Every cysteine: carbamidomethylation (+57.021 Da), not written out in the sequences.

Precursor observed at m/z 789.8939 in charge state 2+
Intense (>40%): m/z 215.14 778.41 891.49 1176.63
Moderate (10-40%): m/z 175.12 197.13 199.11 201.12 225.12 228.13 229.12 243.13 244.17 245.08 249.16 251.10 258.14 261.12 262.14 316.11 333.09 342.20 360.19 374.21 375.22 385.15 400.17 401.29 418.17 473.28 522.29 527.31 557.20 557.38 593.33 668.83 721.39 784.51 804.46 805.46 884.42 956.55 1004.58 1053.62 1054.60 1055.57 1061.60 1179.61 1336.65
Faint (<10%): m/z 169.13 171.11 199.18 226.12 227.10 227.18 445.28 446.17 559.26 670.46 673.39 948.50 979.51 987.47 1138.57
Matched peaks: 171.11 = int. GI | 199.18 = int. IL-CO | 201.12 = int. LD-CO | 215.14 = a2 | 225.12 = b2-H2O | 227.18 = int. IL | 228.13 = int. LGG | 229.12 = int. LD | 243.13 = b2 | 262.14 = y2 | 333.09 = int. CDG | 375.22 = y3 | 385.15 = b3-H2O | 446.17 = int. ICDG | 522.29 = y4 | 557.20 = b5-H2O | 593.33 = y5 | 668.83 = y13²⁺ | 721.39 = y7 | 778.41 = y8 | 891.49 = y9 | 1004.58 = y10 | 1061.60 = y11 | 1176.63 = y12 | 1336.65 = y13
Best match: EICDGILGGAAFLDK
ID confidence: confident, 99%
Modifications: only the fixed ones
Chemical formula: C69H111N17O23S
Theoretical neutral mass: 1577.7759 Da
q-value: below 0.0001
Protein: Uncharacterized protein (aq_390, O66711)
Residues: 116-130
Measured neutral mass: 1577.773 Da
Residues whose order the peaks leave open: E1-I2, G9-A10, D14-K15

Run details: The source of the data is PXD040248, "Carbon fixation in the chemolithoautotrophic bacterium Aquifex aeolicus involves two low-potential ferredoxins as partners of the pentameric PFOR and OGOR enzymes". This one is from Aquifex aeolicus. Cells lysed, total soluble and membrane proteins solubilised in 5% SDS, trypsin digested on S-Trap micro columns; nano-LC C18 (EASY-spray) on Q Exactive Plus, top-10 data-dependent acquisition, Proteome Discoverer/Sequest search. Experimental condition: strain: VF5; material: cells; medium: SME mineral medium with thiosulfate under H2/CO2; time: late exponential phase; extract: total protein extract (5% SDS), S-Trap digestion. Enzymatic digestion was performed using trypsin. Fragment ions were generated by HCD.